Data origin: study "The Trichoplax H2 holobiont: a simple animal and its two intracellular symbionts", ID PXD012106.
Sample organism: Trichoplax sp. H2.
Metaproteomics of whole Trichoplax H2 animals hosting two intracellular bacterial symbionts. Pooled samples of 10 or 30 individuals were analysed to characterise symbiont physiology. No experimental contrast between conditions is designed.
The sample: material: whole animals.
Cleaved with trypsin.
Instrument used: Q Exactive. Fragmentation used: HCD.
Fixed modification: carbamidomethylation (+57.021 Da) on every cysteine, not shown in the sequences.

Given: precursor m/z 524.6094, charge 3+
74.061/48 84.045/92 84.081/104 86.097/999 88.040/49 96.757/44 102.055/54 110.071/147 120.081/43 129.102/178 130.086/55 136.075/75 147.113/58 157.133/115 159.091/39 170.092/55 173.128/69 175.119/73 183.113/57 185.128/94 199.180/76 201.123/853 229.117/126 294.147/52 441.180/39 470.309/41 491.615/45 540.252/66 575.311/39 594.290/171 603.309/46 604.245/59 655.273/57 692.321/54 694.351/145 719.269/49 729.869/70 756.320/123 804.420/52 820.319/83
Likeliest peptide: LASIGVENVEDNRR (probable)
Precursor mass error: +0.0 ppm; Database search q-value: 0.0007; Protein: Fructose-bisphosphate aldolase (TRIADDRAFT_38271, B3S803); Location: 41-54
Labelled peaks: 84.045 = immonium E-H2O; 86.097 = immonium L/I; 88.040 = immonium D; 102.055 = immonium E; 157.133 = a2; 175.119 = y1; 185.128 = b2; 594.290 = y10^2+; 694.351 = y12^2+; 729.869 = y13^2+
Likely also present: DLTDYM[Oxidation]M[Oxidation]K [z=2] - 147.113 = y1; 229.117 = b2; 294.147 = y2; 441.180 = y3; 604.245 = y4; 719.269 = y5; 820.319 = y6